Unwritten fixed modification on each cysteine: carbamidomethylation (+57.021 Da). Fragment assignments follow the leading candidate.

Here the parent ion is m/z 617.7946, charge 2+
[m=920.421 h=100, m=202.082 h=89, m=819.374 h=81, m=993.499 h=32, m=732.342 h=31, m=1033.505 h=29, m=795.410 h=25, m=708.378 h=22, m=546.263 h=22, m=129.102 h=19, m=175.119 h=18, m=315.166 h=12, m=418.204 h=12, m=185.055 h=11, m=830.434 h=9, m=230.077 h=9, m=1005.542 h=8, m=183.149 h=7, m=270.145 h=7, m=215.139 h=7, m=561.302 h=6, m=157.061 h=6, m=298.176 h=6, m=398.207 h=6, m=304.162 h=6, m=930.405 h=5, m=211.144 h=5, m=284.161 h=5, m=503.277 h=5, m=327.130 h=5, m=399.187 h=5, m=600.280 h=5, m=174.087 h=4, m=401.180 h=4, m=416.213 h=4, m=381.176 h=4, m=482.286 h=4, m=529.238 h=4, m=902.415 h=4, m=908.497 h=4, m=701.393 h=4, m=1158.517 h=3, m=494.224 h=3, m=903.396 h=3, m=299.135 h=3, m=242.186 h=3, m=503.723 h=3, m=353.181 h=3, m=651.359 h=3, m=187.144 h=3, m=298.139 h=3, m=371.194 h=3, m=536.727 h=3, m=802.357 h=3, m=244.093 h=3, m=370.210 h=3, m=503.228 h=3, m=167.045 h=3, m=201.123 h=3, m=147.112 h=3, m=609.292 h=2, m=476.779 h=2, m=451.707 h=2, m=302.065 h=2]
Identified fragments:
y1: 175.119
y2: 304.162
y3: 418.204
y4: 546.263
y5: 732.342
y6: 819.374
y7: 920.421
y8: 1033.505
b2: 202.082
b3: 315.166
b4: 416.213
y3-NH3: 401.180
y4-NH3: 529.238
y7-H2O: 902.415
y7-NH3: 903.396
y7-H2O²⁺: 451.707
b2-NH3: 185.055
b3-NH3: 298.139
b4-H2O: 398.207
b4-NH3: 399.187
a2: 174.087
int. LT-CO: 187.144
int. LT: 215.139
int. NE: 244.093
int. TSWQ: 503.228
ID: SNLTSWQNER
ID confidence: very strong
Modifications: none; Chemical formula: C51H79N17O19; Theoretical neutral mass: 1233.5738 Da; Precursor mass error: +0.7 ppm; Intensity explained: 65%; Cleavages seen: 8 of 9; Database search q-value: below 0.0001; Source protein: Peptidase family M16 domain protein (Fjoh_2253, A5FHP1); Protein's organism: Flavobacterium johnsoniae; Order not fixed by the main ion series: S1-N2

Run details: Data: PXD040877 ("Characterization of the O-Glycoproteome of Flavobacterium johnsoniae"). The sample material stems from Flavobacterium johnsoniae UW101. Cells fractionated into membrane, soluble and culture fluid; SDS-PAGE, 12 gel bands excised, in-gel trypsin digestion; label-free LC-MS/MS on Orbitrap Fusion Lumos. Conditions of this sample: strain: UW101; extract: SDS-PAGE gel bands, trypsin digest. The proteins were cleaved with trypsin. Acquisition was done on Orbitrap Fusion Lumos.